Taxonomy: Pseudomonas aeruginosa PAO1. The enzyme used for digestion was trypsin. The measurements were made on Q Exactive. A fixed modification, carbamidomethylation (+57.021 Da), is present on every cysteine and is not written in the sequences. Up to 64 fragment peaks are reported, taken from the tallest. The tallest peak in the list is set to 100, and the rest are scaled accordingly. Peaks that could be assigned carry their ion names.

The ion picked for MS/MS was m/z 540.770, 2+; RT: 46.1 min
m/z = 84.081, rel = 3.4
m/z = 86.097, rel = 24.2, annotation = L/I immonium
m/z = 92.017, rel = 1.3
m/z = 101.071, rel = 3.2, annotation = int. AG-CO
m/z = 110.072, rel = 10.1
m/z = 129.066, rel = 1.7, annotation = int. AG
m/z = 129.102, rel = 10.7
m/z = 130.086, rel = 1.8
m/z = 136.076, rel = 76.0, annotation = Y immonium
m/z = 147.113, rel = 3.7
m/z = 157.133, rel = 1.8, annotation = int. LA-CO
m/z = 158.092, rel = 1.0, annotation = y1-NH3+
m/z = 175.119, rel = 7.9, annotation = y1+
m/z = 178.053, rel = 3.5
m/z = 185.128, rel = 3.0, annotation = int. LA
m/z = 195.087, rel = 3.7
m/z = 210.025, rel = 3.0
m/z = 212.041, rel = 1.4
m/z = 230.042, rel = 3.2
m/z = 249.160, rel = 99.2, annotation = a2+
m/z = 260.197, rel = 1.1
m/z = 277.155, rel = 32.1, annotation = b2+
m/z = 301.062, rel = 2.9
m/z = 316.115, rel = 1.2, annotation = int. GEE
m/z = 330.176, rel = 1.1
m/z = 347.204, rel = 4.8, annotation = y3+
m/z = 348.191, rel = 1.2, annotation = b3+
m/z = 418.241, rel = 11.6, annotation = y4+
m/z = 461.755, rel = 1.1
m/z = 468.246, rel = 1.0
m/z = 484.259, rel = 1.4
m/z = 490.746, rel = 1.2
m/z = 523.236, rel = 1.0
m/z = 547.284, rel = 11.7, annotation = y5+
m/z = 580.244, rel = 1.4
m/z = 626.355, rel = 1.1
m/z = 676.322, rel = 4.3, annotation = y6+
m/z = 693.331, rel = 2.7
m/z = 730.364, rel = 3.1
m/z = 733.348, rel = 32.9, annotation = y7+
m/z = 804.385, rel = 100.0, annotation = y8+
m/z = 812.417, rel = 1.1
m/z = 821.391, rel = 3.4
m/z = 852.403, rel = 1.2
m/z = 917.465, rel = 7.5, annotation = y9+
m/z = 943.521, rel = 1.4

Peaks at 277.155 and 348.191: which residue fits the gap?
A gap of 71.036 fits alanine (A), residue mass 71.037.

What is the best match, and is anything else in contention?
{"YLAGEEAATR": "confident"}

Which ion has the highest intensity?
That's y8+ at m/z 804.385, in other words the last 8 residues (AGEEAATR), charge 1+.